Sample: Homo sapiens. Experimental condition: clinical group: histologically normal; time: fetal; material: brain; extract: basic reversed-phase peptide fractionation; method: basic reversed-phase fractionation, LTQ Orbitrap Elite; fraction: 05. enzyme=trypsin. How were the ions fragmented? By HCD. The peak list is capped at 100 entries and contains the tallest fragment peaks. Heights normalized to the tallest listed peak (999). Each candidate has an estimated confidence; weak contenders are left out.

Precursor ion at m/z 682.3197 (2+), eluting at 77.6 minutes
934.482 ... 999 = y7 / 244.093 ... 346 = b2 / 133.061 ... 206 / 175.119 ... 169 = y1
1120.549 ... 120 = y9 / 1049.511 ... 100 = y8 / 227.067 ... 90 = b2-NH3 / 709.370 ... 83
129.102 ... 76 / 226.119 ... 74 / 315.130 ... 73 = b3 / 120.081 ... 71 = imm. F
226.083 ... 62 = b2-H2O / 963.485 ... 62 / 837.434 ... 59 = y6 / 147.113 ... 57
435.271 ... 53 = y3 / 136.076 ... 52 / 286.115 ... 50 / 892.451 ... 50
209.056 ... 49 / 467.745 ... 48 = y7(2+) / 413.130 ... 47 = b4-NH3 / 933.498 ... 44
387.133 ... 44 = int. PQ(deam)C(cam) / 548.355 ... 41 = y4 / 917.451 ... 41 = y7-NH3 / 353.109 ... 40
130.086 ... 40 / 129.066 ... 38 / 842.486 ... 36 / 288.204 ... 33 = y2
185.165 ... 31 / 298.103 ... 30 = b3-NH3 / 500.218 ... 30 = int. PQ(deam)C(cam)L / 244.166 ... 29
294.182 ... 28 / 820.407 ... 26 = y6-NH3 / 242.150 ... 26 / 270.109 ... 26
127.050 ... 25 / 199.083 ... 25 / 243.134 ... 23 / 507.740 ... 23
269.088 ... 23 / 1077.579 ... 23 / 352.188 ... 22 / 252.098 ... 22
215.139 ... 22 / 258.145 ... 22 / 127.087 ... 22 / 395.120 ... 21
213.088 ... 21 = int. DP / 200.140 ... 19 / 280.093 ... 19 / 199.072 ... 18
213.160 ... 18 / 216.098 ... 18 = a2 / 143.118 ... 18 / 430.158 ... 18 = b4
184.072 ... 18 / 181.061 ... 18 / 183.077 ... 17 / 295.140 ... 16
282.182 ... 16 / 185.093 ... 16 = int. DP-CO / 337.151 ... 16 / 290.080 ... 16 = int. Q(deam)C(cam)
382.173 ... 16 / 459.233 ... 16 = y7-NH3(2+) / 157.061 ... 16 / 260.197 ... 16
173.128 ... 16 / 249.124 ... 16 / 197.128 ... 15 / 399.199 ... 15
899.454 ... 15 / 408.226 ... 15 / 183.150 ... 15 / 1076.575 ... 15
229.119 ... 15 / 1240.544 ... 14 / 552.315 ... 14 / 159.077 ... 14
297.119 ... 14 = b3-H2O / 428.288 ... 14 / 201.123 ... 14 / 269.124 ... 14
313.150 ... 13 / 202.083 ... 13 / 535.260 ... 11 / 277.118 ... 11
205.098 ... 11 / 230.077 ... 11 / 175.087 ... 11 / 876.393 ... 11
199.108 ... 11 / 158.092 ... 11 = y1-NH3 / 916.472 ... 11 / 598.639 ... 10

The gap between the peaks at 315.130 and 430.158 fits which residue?
The residue matching the gap of 115.028 is aspartate (D), residue mass 115.027.

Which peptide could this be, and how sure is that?
1. DQADPQ(deam)C(cam)LFLR (confidence 0.99)

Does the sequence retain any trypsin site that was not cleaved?
There are none.

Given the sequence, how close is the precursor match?
Since the calculated m/z is 682.3192, the error works out to +0.8 ppm.

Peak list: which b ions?
b2, b3 and b4.

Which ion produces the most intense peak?
m/z 934.482 is labelled y7, which refers to the last 7 residues (PQCLFLR), charge 1+.